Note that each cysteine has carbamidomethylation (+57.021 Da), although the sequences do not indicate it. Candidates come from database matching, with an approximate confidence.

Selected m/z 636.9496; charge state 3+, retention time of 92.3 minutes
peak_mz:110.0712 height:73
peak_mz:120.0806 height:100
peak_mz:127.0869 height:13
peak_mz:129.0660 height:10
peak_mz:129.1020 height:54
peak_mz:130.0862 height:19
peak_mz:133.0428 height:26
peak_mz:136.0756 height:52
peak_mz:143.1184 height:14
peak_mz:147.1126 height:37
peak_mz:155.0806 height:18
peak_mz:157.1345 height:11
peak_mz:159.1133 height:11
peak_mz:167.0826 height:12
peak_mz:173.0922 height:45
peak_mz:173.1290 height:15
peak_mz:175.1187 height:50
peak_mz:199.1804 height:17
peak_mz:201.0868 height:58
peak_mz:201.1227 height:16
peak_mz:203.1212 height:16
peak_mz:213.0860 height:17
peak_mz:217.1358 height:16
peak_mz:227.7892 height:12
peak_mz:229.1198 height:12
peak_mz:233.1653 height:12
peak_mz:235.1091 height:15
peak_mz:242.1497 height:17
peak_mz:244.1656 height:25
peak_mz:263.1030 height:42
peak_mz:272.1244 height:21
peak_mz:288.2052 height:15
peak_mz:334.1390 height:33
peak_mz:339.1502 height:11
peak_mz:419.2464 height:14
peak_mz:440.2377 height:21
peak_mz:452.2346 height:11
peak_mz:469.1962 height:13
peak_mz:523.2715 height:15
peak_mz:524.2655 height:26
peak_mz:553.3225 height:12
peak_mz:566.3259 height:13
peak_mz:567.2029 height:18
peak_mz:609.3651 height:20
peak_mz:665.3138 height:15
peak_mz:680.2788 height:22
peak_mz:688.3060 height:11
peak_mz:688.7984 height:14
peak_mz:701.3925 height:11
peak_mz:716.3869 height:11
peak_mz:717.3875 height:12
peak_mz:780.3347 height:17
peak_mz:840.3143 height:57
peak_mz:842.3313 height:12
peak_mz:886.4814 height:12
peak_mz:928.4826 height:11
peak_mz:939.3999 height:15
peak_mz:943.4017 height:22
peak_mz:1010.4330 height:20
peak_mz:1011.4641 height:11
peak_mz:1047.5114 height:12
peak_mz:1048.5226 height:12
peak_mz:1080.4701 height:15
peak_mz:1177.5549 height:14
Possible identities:
#1 AEAMLQANHYDMDMIR, probability 99%
Mods: none
Molecular formula: C79H125N23O26S3
Matched intensity: 30%
Bond coverage: 9 of 15
Protein: Triple functional domain protein (Trio, Q0KL02)
Organism: Mus musculus
Precursor neutral mass: 1907.827 Da
Order not shown by the fragments: A1-E2, M4-N8, M12-D13
Matched peaks:
peak_mz:110.0712 height:73 id:immonium H
peak_mz:120.0806 height:100 id:n/a
peak_mz:127.0869 height:13 id:n/a
peak_mz:129.0660 height:10 id:n/a
peak_mz:129.1020 height:54 id:n/a
peak_mz:130.0862 height:19 id:n/a
peak_mz:133.0428 height:26 id:n/a
peak_mz:136.0756 height:52 id:immonium Y
peak_mz:143.1184 height:14 id:n/a
peak_mz:147.1126 height:37 id:n/a
peak_mz:155.0806 height:18 id:n/a
peak_mz:157.1345 height:11 id:n/a
peak_mz:159.1133 height:11 id:n/a
peak_mz:167.0826 height:12 id:n/a
peak_mz:173.0922 height:45 id:a2
peak_mz:173.1290 height:15 id:n/a
peak_mz:175.1187 height:50 id:y1
peak_mz:199.1804 height:17 id:n/a
peak_mz:201.0868 height:58 id:b2
peak_mz:201.1227 height:16 id:n/a
peak_mz:203.1212 height:16 id:n/a
peak_mz:213.0860 height:17 id:n/a
peak_mz:217.1358 height:16 id:n/a
peak_mz:227.7892 height:12 id:n/a
peak_mz:229.1198 height:12 id:n/a
peak_mz:233.1653 height:12 id:n/a
peak_mz:235.1091 height:15 id:n/a
peak_mz:242.1497 height:17 id:n/a
peak_mz:244.1656 height:25 id:n/a
peak_mz:263.1030 height:42 id:n/a
peak_mz:272.1244 height:21 id:b3
peak_mz:288.2052 height:15 id:y2
peak_mz:334.1390 height:33 id:n/a
peak_mz:339.1502 height:11 id:n/a
peak_mz:419.2464 height:14 id:y3
peak_mz:440.2377 height:21 id:n/a
peak_mz:452.2346 height:11 id:n/a
peak_mz:469.1962 height:13 id:n/a
peak_mz:523.2715 height:15 id:n/a
peak_mz:524.2655 height:26 id:n/a
peak_mz:553.3225 height:12 id:n/a
peak_mz:566.3259 height:13 id:n/a
peak_mz:567.2029 height:18 id:n/a
peak_mz:609.3651 height:20 id:n/a
peak_mz:665.3138 height:15 id:y5
peak_mz:680.2788 height:22 id:n/a
peak_mz:688.3060 height:11 id:y11-H2O^2+
peak_mz:688.7984 height:14 id:y11-NH3^2+
peak_mz:701.3925 height:11 id:n/a
peak_mz:716.3869 height:11 id:n/a
peak_mz:717.3875 height:12 id:n/a
peak_mz:780.3347 height:17 id:y6
peak_mz:840.3143 height:57 id:n/a
peak_mz:842.3313 height:12 id:n/a
peak_mz:886.4814 height:12 id:n/a
peak_mz:928.4826 height:11 id:n/a
peak_mz:939.3999 height:15 id:n/a
peak_mz:943.4017 height:22 id:y7
peak_mz:1010.4330 height:20 id:n/a
peak_mz:1011.4641 height:11 id:n/a
peak_mz:1047.5114 height:12 id:n/a
peak_mz:1048.5226 height:12 id:n/a
peak_mz:1080.4701 height:15 id:y8
peak_mz:1177.5549 height:14 id:n/a

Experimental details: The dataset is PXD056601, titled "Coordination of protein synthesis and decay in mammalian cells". Sample from Mus musculus. Protease for the digest: trypsin. How were the spectra acquired? On Orbitrap Exploris 480, using HCD.